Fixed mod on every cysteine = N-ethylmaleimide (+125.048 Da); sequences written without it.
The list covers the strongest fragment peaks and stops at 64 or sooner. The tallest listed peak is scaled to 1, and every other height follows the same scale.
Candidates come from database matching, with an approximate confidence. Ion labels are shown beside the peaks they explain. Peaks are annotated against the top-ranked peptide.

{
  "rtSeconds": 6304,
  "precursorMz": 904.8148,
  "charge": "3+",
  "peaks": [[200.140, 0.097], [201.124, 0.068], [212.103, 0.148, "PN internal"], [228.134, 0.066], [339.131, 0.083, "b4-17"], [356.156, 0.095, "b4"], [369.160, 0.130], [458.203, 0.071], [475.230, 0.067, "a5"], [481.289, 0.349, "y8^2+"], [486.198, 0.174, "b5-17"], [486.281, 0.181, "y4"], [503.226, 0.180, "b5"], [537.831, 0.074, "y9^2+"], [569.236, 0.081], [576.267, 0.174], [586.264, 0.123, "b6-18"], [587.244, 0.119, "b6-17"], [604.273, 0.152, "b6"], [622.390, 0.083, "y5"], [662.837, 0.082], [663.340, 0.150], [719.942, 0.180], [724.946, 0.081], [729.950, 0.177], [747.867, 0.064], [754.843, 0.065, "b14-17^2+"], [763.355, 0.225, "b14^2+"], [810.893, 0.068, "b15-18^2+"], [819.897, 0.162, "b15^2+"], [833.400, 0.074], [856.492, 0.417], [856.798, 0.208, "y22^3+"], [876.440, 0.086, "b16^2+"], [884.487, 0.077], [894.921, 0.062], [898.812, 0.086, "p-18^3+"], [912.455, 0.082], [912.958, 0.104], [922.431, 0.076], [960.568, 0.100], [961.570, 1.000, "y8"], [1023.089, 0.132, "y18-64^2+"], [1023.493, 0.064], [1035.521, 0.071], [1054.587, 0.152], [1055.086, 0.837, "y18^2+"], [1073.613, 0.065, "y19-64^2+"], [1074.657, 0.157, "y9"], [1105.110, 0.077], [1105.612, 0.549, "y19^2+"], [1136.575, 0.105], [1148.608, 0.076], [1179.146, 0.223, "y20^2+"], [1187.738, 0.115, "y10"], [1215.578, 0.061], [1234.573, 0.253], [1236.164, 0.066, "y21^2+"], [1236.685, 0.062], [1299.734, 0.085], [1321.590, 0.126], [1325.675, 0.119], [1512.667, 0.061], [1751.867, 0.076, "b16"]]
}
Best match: SGPNFTPDR[+10.0083]PGM[+15.9949]IEILPIEK[+8.0142]PAYK[+8.0142]
P(correct): 85%
Mods: a heavy SILAC label on R9, oxidation on M12, a heavy SILAC label on K20 and a heavy SILAC label on K24 | Molecular formula: C104[13C]18H192N22[15N]8O36S | Monoisotopic mass: 2711.4203 Da | Precursor error: +0.8 ppm | Explained intensity: 61% | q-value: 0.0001 | Protein's organism: Drosophila melanogaster | Order not fixed by the main ion series: S1-G2, P7-E14, P17-E19, P21-K24

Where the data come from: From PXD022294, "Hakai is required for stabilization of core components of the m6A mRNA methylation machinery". Origin (species): Drosophila melanogaster. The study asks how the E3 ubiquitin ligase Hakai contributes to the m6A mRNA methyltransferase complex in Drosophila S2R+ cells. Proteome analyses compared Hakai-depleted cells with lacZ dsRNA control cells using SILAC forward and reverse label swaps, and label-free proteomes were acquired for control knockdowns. Experimental condition: strain: S2R+; material: cells; silac mix: Hakai knockdown (heavy) vs lacZ control knockdown (light), forward. Cleaved with trypsin. The measurements used Q Exactive Plus as the mass spectrometer and HCD for fragmentation.